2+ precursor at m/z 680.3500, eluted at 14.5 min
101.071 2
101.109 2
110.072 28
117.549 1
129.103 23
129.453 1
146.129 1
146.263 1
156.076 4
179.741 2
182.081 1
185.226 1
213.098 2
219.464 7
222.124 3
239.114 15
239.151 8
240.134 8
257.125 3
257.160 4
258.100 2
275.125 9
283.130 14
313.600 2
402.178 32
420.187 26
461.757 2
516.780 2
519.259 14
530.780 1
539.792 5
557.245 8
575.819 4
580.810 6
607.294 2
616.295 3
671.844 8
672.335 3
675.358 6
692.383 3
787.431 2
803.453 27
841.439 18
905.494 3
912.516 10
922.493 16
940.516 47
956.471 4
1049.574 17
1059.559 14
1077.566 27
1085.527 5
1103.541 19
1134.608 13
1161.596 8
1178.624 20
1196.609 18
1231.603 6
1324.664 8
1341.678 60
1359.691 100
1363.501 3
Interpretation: KQFDRKHHTY, probability 99%
Modified residues: none | Chemical formula: C61H90N20O16 | Matched intensity: 75% | Backbone bonds with an ion: 9 of 9 | From protein: Melanoma-associated antigen F1 (MAGEF1, Q9HAY2) | Location: 134-143 | Measured neutral mass: 1358.685 Da
Fragment ions:
mz,ion
182.081,y1
283.130,y2
420.187,y3
557.245,y4
841.439,y6
956.471,y7
1103.541,y8
1231.603,y9
616.295,y9++
257.160,b2
519.259,b4
675.358,b5
803.453,b6
940.516,b7
1077.566,b8
1178.624,b9
402.178,y3-H2O
1085.527,y8-H2O
607.294,y9-H2O++
239.151,b2-H2O
240.134,b2-NH3
922.493,b7-H2O
461.757,b7-H2O++
1059.559,b8-H2O
530.780,b8-NH3++
1161.596,b9-NH3
580.810,b9-H2O++
101.109,a1
912.516,a7
1049.574,a8
671.844,precursor-NH3++
1359.691,precursor
239.114,int(HT)
275.125,int(HH)
101.071,Q immonium
110.072,H immonium

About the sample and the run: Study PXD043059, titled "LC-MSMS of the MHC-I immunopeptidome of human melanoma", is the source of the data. Organism: Homo sapiens. Sample conditions: extract: MHC class I immunoprecipitated peptides. The samples were not digested with a protease. The data come from orbitrap.